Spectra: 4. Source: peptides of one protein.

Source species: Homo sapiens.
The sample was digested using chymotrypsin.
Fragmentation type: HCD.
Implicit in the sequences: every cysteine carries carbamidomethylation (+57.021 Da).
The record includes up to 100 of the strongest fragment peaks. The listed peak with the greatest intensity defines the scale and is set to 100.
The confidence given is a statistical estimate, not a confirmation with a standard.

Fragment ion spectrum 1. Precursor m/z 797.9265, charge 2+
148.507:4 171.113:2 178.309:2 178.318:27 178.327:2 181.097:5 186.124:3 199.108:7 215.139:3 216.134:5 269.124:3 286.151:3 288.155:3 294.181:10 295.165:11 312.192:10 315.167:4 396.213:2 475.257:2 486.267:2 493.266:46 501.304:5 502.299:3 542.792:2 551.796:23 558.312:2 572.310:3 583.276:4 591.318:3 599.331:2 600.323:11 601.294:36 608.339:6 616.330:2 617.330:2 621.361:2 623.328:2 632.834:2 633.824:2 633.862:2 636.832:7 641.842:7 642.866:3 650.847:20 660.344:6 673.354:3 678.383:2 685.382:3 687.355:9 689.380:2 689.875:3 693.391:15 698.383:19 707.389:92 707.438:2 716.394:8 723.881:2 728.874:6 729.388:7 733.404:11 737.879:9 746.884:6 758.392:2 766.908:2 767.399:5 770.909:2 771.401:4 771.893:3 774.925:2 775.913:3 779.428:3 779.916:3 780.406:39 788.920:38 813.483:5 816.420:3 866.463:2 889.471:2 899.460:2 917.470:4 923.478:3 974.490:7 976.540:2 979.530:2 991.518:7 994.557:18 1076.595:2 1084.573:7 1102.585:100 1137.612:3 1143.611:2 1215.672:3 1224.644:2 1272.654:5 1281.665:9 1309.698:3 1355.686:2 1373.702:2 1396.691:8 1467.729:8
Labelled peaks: 295.165: y2; 396.213: y3; 493.266: y4; 621.361: y5; 678.383: y6; 779.428: y7; 866.463: y8; 994.557: y9; 1309.698: y12; 733.404: y13^2; 286.151: b2; 486.267: b4; 601.294: b5; 729.388: b6; 816.420: b7; 917.470: b8; 974.490: b9; 1102.585: b10; 551.796: b10^2; 600.323: b11^2; 650.847: b12^2; 707.389: b13^2; 475.257: y4-H2O; 976.540: y9-H2O; 269.124: b2-NH3; 899.460: b8-H2O; 1084.573: b10-H2O; 542.792: b10-H2O^2; 591.318: b11-H2O^2; 641.842: b12-H2O^2; 698.383: b13-H2O^2; 889.471: a8; 788.920: prec-H2O^2; 171.113: internal PT-CO; 181.097: internal PT-H2O; 186.124: internal GK; 199.108: internal PT; 215.139: internal TL; 216.134: internal KS; 294.181: internal PTL-H2O; 312.192: internal PTL
Best match: ERTVDKSTGKPTLY 0.99

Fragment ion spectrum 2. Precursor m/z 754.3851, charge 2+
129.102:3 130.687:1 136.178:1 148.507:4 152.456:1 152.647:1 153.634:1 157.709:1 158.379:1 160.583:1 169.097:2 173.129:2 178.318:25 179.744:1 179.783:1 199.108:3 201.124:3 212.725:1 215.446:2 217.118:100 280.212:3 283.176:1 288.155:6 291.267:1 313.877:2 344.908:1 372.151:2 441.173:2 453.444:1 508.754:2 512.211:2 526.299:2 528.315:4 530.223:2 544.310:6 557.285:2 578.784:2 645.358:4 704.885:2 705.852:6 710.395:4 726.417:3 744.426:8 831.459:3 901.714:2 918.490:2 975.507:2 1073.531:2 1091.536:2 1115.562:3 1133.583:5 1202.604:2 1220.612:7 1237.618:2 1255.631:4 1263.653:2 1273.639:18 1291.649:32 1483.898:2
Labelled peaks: 217.118: y2; 288.155: y3; 544.310: b6; 645.358: b7; 744.426: b8; 831.459: b9; 918.490: b10; 975.507: b11; 1133.583: b13; 1220.612: b14; 1291.649: b15; 199.108: y2-H2O; 169.097: b2-NH3; 526.299: b6-H2O; 726.417: b8-H2O; 1115.562: b13-H2O; 1202.604: b14-H2O; 1273.639: b15-H2O; 1263.653: a15; 173.129: internal TV-CO; 201.124: internal TV
Best match: GKGTTVTVSSGSASAPT 0.99

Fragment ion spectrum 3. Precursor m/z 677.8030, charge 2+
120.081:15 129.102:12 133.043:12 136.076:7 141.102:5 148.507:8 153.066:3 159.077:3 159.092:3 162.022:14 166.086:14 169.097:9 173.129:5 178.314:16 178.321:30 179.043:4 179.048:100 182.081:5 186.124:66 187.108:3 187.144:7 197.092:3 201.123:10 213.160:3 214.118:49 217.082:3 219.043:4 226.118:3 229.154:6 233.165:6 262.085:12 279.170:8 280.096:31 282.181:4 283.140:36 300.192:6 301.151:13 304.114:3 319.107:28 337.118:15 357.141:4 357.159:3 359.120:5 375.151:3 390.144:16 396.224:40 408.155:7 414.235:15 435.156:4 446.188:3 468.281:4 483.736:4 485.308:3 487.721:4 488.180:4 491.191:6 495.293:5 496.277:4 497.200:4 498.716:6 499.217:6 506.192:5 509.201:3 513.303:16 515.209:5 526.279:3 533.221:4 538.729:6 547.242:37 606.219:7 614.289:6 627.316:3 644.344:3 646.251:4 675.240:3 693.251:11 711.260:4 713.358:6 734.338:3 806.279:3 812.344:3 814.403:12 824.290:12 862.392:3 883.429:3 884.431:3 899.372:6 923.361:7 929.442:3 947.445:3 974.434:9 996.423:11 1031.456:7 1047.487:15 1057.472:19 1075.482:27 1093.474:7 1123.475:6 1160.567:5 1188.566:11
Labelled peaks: 179.048: y1; 280.096: y2; 337.118: y3; 408.155: y4; 509.201: y5; 711.260: y7; 214.118: b2; 301.151: b3; 414.235: b4; 513.303: b5; 644.344: b6; 947.445: b9; 262.085: y2-H2O; 319.107: y3-H2O; 390.144: y4-H2O; 491.191: y5-H2O; 606.219: y6-H2O; 693.251: y7-H2O; 824.290: y8-H2O; 923.361: y9-H2O; 1123.475: y11-H2O; 197.092: b2-NH3; 283.140: b3-H2O; 396.224: b4-H2O; 495.293: b5-H2O; 496.277: b5-NH3; 627.316: b6-NH3; 713.358: b7-H2O; 929.442: b9-H2O; 186.124: a2; 485.308: a5; 159.077: internal GT; 169.097: internal VS-H2O; 173.129: internal SL-CO; 187.108: internal VS; 201.123: internal SL; 213.160: internal LV; 217.082: internal DT; 282.181: internal VSL-H2O; 300.192: internal VSL; 304.114: internal SDT; 375.151: internal SDTA; 435.156: internal MSDT; 133.043: imm. C(cam)
Best match: NVSLVMSDTAGTC 0.99

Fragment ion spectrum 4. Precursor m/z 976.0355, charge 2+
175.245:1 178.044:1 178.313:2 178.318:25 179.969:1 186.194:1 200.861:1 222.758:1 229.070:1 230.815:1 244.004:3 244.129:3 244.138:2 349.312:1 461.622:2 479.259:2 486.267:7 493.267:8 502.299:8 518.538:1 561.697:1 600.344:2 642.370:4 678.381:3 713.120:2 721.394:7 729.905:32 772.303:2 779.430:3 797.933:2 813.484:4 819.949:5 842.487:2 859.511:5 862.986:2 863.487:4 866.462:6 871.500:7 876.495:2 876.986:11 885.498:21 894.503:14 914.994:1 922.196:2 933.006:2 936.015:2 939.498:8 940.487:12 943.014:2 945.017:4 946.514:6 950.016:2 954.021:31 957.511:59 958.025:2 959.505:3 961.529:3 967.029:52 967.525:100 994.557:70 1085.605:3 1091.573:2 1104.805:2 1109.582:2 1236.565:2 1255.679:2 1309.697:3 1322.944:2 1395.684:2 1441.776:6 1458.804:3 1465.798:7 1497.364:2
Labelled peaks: 493.267: y4; 678.381: y6; 779.430: y7; 866.462: y8; 994.557: y9; 1109.582: y10; 1309.697: y12; 1465.798: y13; 486.267: b4; 642.370: b5; 842.487: b7; 957.511: b8; 479.259: b8^2; 1085.605: b9; 1458.804: b13; 729.905: b13^2; 885.498: b16^2; 1091.573: y10-H2O; 939.498: b8-H2O; 940.487: b8-NH3; 1255.679: b11-H2O; 1441.776: b13-NH3; 721.394: b13-NH3^2; 819.949: b15-H2O^2; 876.495: b16-H2O^2; 876.986: b16-NH3^2; 967.029: prec-H2O^2; 967.525: prec-NH3^2; 244.129: internal DK
Best match: RVTERTVDKSTGKPTLY 0.99

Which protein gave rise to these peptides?
Immunoglobulin mu heavy chain (P0DOX6).

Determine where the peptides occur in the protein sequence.
GKGTTVTVSSGSASAPT (117-133), RVTERTVDKSTGKPTLY (546-562), ERTVDKSTGKPTLY (549-562), NVSLVMSDTAGTC (563-575).

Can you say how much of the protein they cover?
Covered: 47 of 576 residues = 8%.